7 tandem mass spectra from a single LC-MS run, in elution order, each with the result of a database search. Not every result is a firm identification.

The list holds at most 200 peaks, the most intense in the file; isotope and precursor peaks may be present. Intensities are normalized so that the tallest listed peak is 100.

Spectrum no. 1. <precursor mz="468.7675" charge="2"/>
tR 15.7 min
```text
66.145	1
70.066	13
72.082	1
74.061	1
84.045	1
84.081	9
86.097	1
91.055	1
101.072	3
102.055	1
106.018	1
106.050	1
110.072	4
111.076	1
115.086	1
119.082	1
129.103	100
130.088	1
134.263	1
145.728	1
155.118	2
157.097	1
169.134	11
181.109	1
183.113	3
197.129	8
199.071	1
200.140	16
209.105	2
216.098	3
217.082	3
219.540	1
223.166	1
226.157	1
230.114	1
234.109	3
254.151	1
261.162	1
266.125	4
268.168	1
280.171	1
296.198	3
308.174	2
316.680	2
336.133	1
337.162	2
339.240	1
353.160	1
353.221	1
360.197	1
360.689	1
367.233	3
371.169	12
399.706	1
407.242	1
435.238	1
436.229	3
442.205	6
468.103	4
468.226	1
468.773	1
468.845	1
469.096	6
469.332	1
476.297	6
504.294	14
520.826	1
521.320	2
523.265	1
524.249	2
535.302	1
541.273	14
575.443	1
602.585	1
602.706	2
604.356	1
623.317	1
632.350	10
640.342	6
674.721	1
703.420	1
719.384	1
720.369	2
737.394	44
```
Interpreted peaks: 737.394 y_7, 200.140 b_2, 504.294 int PVVAH, 541.273 y_5, 70.066 immonium P, 371.169 y_3, 169.134 int PV-CO, 632.350 int PVVAHQ, 84.081 immonium K-NH3, 197.129 int PV, 442.205 y_4, 640.342 y_6, 110.072 immonium H, 266.125 int HQ, 436.229 int VAHQ, 183.113 b_2-NH3, 234.109 y_2, 101.072 immonium Q, 216.098 y_2-H2O, 296.198 int PVV, 367.233 int PVVA, 217.082 y_2-NH3, 209.105 int AH, 308.174 int VAH, 720.369 y_7-NH3, 337.162 int AHQ, 524.249 y_5-NH3, 84.045 immonium Q-NH3, 360.689 y_7-NH3^2+, 719.384 y_7-H2O, 703.420 b_7, 407.242 b_8-H2O^2+, 72.082 immonium V, 353.160 y_3-H2O, 623.317 y_6-NH3, 523.265 y_5-H2O, 360.197 y_7-H2O^2+, 226.157 int KP, 106.050 y_1, 181.109 int AH-CO, 111.076 immonium H iso1
Best candidate: AKPVVAHQS (high)

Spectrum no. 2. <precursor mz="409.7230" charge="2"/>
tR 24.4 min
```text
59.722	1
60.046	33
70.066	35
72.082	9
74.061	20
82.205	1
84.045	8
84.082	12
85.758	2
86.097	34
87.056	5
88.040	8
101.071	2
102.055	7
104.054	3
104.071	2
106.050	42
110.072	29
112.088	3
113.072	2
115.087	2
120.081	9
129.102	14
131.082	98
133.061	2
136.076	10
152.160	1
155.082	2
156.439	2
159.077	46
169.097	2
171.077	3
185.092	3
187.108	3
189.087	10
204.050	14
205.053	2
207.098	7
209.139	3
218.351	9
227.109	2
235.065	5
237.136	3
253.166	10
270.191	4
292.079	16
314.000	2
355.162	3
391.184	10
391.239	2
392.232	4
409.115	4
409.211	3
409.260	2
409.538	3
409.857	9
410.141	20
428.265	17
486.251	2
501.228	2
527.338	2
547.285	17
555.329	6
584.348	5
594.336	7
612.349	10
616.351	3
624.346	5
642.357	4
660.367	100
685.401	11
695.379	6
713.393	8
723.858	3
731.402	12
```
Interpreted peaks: 660.367 y_6, 131.082 a_2, 159.077 b_2, 106.050 y_1, 70.066 immonium P, 86.097 immonium L/I, 60.046 a_1, 74.061 immonium T, 428.265 b_4, 547.285 y_5, 731.402 y_7, 685.401 a_7, 612.349 b_6, 391.184 y_4, 189.087 y_2-H2O, 713.393 b_7, 88.040 y_1-H2O, 594.336 b_6-H2O, 207.098 y_2, 695.379 b_7-H2O, 642.357 y_6-H2O, 270.191 int LR, 112.088 immonium R-NH3, 185.092 int PS
Best candidate: SALRPSTS (fairly high)

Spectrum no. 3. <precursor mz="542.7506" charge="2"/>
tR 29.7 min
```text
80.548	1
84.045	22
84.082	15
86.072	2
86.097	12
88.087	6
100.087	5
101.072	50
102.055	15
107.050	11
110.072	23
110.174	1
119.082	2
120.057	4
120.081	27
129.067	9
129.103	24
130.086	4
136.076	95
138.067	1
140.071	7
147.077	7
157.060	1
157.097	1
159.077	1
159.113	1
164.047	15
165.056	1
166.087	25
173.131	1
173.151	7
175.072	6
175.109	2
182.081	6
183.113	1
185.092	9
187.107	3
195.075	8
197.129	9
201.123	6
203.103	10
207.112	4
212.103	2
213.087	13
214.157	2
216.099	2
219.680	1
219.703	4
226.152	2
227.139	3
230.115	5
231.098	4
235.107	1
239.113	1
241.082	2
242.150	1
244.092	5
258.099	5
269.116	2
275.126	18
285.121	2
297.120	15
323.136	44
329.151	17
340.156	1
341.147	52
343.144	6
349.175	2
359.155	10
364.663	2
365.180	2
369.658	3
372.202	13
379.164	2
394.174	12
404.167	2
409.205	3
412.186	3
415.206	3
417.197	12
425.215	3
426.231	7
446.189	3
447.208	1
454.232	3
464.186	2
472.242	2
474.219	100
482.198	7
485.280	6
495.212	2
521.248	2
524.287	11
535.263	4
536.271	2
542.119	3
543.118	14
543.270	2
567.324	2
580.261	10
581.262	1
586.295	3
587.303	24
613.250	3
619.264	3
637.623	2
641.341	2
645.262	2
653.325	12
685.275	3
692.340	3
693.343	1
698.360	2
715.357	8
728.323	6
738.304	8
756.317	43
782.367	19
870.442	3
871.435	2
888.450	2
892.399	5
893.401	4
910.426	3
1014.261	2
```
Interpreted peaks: 136.076 immonium Y, 101.072 immonium Q, 84.045 immonium E-H2O, 782.367 y_6, 102.055 immonium E, 653.325 y_5, 524.287 y_4, 147.077 a_2, 182.081 y_1, 175.072 b_2, 425.215 y_3, 910.426 y_7, 269.116 y_2, 285.121 b_3-H2O, 157.060 b_2-H2O, 447.208 y_7-NH3^2+
Best candidate: SSQEEVRSY (fairly high)

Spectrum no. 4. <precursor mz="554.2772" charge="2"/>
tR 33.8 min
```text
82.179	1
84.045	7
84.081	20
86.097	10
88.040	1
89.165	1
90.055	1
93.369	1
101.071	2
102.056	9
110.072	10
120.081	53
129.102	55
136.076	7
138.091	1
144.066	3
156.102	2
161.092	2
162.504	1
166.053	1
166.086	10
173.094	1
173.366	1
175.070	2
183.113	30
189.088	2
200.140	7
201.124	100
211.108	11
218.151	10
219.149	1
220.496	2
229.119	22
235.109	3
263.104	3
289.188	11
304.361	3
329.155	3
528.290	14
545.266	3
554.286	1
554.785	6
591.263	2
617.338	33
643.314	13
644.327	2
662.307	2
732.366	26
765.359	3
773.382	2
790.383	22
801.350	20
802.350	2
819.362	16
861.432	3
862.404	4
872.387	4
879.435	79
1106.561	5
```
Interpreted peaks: 201.124 a_2, 879.435 y_8, 120.081 immonium F, 617.338 y_6, 732.366 y_7, 229.119 b_2, 801.350 b_7-H2O, 84.081 immonium K-NH3, 819.362 b_7, 211.108 b_2-H2O, 289.188 y_3, 218.151 y_2, 102.056 a_1, 84.045 immonium E-H2O, 200.140 y_2-H2O, 872.387 b_8-H2O, 862.404 y_8-NH3, 329.155 int DGR, 545.266 precursor-H2O^2+, 263.104 int FD, 861.432 y_8-H2O, 235.109 int FD-CO, 802.350 b_7-H2O iso1, 90.055 y_1, 88.040 immonium D
Best candidate: EVFDGRDAKA (fairly high)

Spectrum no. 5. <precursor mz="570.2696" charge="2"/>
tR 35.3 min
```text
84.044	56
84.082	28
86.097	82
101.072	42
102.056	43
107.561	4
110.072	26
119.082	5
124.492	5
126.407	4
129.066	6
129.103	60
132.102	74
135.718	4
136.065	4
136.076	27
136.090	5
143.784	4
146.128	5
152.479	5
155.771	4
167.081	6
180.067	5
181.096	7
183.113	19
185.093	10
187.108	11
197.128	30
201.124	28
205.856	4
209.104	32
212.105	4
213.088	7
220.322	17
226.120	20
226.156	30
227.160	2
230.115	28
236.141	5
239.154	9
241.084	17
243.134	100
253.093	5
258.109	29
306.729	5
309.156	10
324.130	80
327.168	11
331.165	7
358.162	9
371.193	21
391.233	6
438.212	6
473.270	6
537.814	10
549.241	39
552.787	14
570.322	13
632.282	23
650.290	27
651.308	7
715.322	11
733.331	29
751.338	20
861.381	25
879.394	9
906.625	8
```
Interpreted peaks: 243.134 y_2-H2O, 86.097 immonium L/I, 324.130 b_3, 132.102 y_1, 84.044 immonium E-H2O, 102.056 immonium E, 101.072 immonium Q, 549.241 b_5, 209.104 b_2, 733.331 b_7-H2O, 258.109 int QE, 230.115 int QT, 650.290 b_6, 110.072 immonium H, 861.381 b_8-H2O, 632.282 b_6-H2O, 371.193 y_3-H2O, 751.338 b_7, 226.120 int PQ, 327.168 int PQT, 185.093 int DP-CO, 309.156 int PQT-H2O, 879.394 b_8, 213.088 int DP, 253.093 int HD, 212.105 int QT-H2O
Best candidate: AHDPQTTQEL (high)

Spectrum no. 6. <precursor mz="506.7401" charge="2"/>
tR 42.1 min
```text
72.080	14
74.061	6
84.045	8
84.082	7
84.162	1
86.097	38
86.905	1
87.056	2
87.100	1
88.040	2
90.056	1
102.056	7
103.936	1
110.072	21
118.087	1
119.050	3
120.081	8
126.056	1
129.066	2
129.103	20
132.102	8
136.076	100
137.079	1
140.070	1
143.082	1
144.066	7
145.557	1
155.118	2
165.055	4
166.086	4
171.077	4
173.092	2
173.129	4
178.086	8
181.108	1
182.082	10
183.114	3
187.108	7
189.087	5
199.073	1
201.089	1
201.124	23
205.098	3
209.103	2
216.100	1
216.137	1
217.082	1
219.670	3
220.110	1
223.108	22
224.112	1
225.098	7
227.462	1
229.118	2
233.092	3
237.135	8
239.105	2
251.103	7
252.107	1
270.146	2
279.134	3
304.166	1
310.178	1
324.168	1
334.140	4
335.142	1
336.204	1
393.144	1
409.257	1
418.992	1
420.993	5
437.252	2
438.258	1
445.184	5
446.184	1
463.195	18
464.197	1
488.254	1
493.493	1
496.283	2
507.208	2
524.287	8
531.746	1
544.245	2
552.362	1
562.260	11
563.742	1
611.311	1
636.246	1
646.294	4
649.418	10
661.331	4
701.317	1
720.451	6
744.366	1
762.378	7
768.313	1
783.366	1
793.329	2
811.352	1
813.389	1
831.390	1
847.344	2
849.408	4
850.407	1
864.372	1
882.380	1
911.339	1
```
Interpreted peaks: 136.076 immonium Y, 201.124 int TV, 223.108 a_2, 110.072 immonium H, 463.195 y_4, 72.080 immonium V, 562.260 y_5, 182.082 y_1, 237.135 int VH, 251.103 b_2, 762.378 y_7, 225.098 int HS, 74.061 immonium T, 189.087 int ST, 445.184 y_4-H2O, 661.331 y_6, 849.408 y_8, 173.129 int TV-CO, 171.077 int ST-H2O, 334.140 b_3-H2O, 183.114 int TV-H2O, 233.092 b_2-H2O, 437.252 int TVVH, 239.105 y_2, 544.245 y_5-H2O, 324.168 int VHS, 831.390 b_8, 336.204 int VVH, 744.366 y_7-H2O, 813.389 b_8-H2O, 252.107 b_2 iso1, 464.197 y_4 iso1, 224.112 a_2 iso1, 137.079 immonium Y iso1, 438.258 int TVVH iso1, 335.142 b_3-H2O iso1, 850.407 y_8 iso1, 446.184 y_4-H2O iso1
Best candidate: YSTVVHSGY (high)

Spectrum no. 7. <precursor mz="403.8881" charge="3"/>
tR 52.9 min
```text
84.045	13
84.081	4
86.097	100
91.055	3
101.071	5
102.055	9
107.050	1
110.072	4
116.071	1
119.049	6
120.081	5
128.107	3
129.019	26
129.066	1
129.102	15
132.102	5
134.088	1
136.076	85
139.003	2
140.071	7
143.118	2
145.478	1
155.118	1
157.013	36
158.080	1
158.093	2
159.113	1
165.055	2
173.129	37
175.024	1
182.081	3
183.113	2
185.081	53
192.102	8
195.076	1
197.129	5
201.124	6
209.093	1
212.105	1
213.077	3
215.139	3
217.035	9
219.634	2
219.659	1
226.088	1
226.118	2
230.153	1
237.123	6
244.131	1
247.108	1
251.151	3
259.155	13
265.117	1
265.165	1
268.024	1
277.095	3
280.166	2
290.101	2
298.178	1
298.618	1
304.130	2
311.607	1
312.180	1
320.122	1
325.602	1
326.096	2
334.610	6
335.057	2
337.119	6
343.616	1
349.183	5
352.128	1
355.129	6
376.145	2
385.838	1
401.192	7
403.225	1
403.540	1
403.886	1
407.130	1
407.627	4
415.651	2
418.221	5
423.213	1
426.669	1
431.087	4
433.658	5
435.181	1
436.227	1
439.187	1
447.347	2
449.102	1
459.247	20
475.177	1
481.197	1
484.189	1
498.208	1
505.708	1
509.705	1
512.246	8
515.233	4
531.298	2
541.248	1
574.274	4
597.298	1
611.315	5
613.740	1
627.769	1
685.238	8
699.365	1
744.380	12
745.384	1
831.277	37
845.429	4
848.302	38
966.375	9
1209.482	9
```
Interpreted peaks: no assignments
Best candidate: not identified

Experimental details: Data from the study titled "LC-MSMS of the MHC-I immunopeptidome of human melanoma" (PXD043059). The sample was taken from Homo sapiens. Experimental condition: extract: MHC class I immunoprecipitated peptides. These peptides were analyzed without prior protease digestion. The instrument used was orbitrap.